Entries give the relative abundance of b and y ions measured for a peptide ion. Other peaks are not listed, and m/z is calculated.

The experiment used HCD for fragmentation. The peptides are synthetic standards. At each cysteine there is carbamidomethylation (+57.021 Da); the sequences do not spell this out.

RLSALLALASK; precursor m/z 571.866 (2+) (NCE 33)
147.113 31 y1
234.145 62 y2
305.182 34 y3
327.719 7 b6^2
363.237 30 b7^2
418.266 12 y4
419.779 12 b8^2
455.298 3 b9^2
489.303 5 y5
541.346 17 b5
602.387 3 y6
654.430 35 b6
725.467 100 b7
838.551 54 b8
873.540 3 y9
909.588 60 b9
986.624 4 y10
996.620 25 b10

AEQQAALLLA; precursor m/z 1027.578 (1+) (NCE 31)
201.087 30 b2
203.139 3 y2
329.146 53 b3
457.204 42 b4
528.241 84 b5
599.278 100 b6
712.362 94 b7
825.446 35 b8
938.531 6 b9

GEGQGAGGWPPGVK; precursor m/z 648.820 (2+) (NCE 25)
147.113 10 y1
187.071 20 b2
244.093 10 b3
303.203 2 y3
372.151 13 b4
400.255 22 y4
497.308 100 y5
500.210 7 b6
527.277 6 y11^2
555.788 17 y12^2
557.231 2 b7
614.253 5 b8
620.309 5 y13^2
683.388 9 y6
740.409 13 y7
797.430 61 y8
800.332 19 b9
868.468 20 y9
897.385 6 b10
925.489 62 y10
1110.569 7 y12
1150.528 2 b13

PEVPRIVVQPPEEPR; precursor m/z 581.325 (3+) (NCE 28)
175.119 3 y1
227.103 40 b2
272.172 26 y2
290.166 2 b5^2
314.158 8 y5^2
326.171 15 b3
346.708 3 b6^2
362.685 70 y6^2
396.242 18 b7^2
401.214 4 y3
445.777 17 b8^2
509.806 39 b9^2
530.257 4 y4
558.332 4 b10^2
627.310 38 y5
708.902 56 y12^2
724.362 100 y6
758.436 41 y13^2
791.477 14 b7
822.957 32 y14^2
852.421 7 y7
890.546 35 b8
951.489 3 y8
1018.604 43 b9